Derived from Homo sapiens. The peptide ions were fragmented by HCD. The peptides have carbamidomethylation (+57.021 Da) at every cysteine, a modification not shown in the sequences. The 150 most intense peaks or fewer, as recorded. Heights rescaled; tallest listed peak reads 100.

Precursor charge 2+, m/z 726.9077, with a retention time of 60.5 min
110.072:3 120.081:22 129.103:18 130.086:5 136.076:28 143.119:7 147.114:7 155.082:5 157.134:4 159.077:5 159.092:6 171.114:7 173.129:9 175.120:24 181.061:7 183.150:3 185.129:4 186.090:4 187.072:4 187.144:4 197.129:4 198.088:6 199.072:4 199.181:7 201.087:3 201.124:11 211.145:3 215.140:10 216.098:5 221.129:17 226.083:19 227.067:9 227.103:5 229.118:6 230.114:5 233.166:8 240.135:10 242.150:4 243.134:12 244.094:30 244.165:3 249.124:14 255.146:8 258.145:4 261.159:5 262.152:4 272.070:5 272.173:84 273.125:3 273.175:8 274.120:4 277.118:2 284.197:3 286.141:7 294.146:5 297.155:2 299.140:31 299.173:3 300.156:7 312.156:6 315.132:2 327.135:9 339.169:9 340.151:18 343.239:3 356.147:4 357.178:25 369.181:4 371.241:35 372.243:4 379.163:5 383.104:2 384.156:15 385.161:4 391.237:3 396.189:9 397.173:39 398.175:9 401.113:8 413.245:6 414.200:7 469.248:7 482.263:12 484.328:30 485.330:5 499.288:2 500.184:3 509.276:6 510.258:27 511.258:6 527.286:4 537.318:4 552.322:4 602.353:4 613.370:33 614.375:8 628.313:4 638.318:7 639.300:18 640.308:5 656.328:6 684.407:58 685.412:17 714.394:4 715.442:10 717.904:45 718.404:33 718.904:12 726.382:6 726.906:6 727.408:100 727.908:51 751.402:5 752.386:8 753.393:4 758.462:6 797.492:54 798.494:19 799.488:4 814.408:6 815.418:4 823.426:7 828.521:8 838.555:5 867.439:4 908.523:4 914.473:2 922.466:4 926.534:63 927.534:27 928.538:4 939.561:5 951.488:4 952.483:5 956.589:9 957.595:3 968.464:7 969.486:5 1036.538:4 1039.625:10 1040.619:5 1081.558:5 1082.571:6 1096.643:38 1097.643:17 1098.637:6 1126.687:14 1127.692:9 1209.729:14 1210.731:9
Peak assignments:
- 175.120: y_1 +R
- 272.173: y_2 +P
- 371.241: y_3 +V
- 484.328: y_4 +L
- 613.370: y_5 +E
- 684.407: y_6 +A
- 797.492: y_7 +L
- 926.534: y_8 +E
- 1039.625: y_9 +L
- 1096.643: y_10 +G
- 1209.729: y_11 +L
- 244.094: b_2 +QD
- 357.178: b_3 +L
- 414.200: b_4 +G
- 527.286: b_5 +L
- 656.328: b_6 +E
- 969.486: b_9 +LAE
- 1082.571: b_10 +L
- 255.146: y_2-NH3
- 908.523: y_8-H2O
- 226.083: b_2-H2O
- 227.067: b_2-NH3
- 339.169: b_3-H2O
- 340.151: b_3-NH3
- 396.189: b_4-H2O
- 397.173: b_4-NH3
- 509.276: b_5-H2O
- 510.258: b_5-NH3
- 638.318: b_6-H2O
- 639.300: b_6-NH3
- 751.402: b_7-H2O
- 752.386: b_7-NH3
- 823.426: b_8-NH3
- 951.488: b_9-H2O
- 216.098: a_2
- 499.288: a_5
- 717.904: parent-H2O++
- 726.906: parent++
- 143.119: LG-CO internal
- 157.134: LA-CO internal
- 171.114: LG internal
- 185.129: LA internal
- 197.129: VP internal
- 201.087: AE internal
- 201.124: DL-CO internal
- 215.140: LE-CO internal
- 229.118: DL internal
- 243.134: LE internal
- 284.197: LGL internal
- 286.141: DLG internal
- 300.156: GLE internal
- 273.175: y_2 M+1
- 372.243: y_3 M+1
- 398.175: b_4-NH3 M+1
- 485.330: y_4 M+1
- 511.258: b_5-NH3 M+1
- 614.375: y_5 M+1
- 640.308: b_6-NH3 M+1
- 685.412: y_6 M+1
- 718.404: parent-H2O++ M+1
- 718.904: parent-H2O++ M+2
- 753.393: b_7-NH3 M+1
- 798.494: y_7 M+1
- 927.534: y_8 M+1
- 928.538: y_8 M+2
- 1097.643: y_10 M+1
- 1210.731: y_11 M+1
Peptide matches:
1. QDLGLELAELVPR 99%
Modified residues: none
Chemical formula: C64H109N17O21
Mass error: +1.7 ppm
Matched intensity: 61%
Observed mass: 1451.801 Da